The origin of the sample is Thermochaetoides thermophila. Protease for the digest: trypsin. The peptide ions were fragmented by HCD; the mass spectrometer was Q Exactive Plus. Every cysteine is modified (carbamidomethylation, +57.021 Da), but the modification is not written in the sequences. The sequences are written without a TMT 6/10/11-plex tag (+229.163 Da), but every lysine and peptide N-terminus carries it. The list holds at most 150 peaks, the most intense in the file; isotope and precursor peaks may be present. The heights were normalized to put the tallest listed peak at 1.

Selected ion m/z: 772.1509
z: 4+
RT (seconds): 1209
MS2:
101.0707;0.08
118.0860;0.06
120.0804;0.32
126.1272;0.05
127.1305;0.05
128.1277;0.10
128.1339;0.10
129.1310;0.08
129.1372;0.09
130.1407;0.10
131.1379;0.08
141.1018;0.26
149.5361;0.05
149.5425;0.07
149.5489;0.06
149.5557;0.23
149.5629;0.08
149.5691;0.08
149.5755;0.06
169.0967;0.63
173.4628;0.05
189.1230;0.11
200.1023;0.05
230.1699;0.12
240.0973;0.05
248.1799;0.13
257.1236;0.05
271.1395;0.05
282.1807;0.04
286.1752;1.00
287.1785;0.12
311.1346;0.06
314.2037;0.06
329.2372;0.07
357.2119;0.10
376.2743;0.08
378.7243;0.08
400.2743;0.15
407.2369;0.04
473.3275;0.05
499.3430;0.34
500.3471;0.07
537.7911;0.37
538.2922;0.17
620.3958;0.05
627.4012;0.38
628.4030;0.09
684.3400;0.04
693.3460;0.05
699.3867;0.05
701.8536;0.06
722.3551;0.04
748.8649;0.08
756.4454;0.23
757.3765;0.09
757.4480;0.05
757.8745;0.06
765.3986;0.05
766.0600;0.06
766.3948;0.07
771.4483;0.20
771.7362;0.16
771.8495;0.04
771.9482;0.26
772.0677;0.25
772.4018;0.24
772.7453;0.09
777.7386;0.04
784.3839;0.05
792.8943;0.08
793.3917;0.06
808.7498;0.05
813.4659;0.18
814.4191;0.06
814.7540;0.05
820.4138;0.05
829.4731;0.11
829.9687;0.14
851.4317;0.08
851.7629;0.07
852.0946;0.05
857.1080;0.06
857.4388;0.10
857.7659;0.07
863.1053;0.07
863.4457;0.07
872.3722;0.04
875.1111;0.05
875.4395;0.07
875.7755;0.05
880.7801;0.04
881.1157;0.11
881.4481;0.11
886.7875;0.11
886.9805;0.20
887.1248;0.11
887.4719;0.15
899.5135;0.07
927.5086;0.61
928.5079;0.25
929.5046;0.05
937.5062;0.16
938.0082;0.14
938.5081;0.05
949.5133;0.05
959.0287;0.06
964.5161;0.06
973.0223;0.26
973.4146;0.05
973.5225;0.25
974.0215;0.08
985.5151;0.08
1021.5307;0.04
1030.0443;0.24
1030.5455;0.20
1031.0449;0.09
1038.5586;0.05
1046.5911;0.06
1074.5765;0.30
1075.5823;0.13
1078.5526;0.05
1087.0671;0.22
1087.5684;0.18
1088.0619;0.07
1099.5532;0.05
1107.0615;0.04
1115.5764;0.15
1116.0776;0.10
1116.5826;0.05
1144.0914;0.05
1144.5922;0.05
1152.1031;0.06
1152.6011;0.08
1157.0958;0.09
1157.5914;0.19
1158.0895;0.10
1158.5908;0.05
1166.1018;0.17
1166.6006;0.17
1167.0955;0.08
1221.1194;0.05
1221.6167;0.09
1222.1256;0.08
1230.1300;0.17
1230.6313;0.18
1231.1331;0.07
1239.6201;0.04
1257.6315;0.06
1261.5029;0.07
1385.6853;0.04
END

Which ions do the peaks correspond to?
118.0860: y1 +V
189.1230: y2 +A
286.1752: y3 +P
357.2119: y4 +A
329.2372: b1 +V
400.2743: b2 +A
499.3430: b3 +V
627.4012: b4 +Q
756.4454: b5 +E
813.4659: b6 +G
927.5086: b7 +N
1074.5765: b8 +F
829.4731: b11^2 +PEK
886.9805: b12^2 +D
937.5062: b13^2 +T
973.0223: b14^2 +A
1030.0443: b15^2 +N
1087.0671: b16^2 +N
1115.5764: b17^2 +G
1166.1018: b18^2 +T
1230.1300: b19^2 +Q
964.5161: b14-17^2
1021.5307: b15-17^2
1078.5526: b16-17^2
1107.0615: b17-17^2
1157.0958: b18-18^2
1157.5914: b18-17^2
1221.1194: b19-18^2
1221.6167: b19-17^2
899.5135: a7
141.1018: internal AP-28
169.0967: internal AP
200.1023: internal QA
257.1236: internal QQ
271.1395: internal QAA
699.3867: internal PEKD
101.0707: immonium Q
120.0804: immonium F
230.1699: whole tag
126.1272: tag reporter
127.1305: tag reporter
128.1277: tag reporter
128.1339: tag reporter
129.1310: tag reporter
129.1372: tag reporter
130.1407: tag reporter
131.1379: tag reporter
287.1785: y3+i
500.3471: b3+i
628.4030: b4+i
757.4480: b5+i
829.9687: b11^2+i
928.5079: b7+i
929.5046: b7+2i
938.0082: b13^2+i
938.5081: b13^2+2i
973.5225: b14^2+i
974.0215: b14^2+2i
1030.5455: b15^2+i
1031.0449: b15^2+2i
1075.5823: b8+i
1087.5684: b16^2+i
1088.0619: b16^2+2i
1116.0776: b17^2+i
1116.5826: b17^2+2i
1158.0895: b18-17^2+i
1158.5908: b18-17^2+2i
1166.6006: b18^2+i
1167.0955: b18^2+2i
1222.1256: b19-17^2+i
1230.6313: b19^2+i
1231.1331: b19^2+2i

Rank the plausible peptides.
  VAVQEGNFPEKDTANNGTQQAAAPAV (99%)

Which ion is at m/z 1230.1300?
m/z 1230.1300 is identified as b19^2, representing the first 19 residues (VAVQEGNFPEKDTANNGTQ), charge 2+.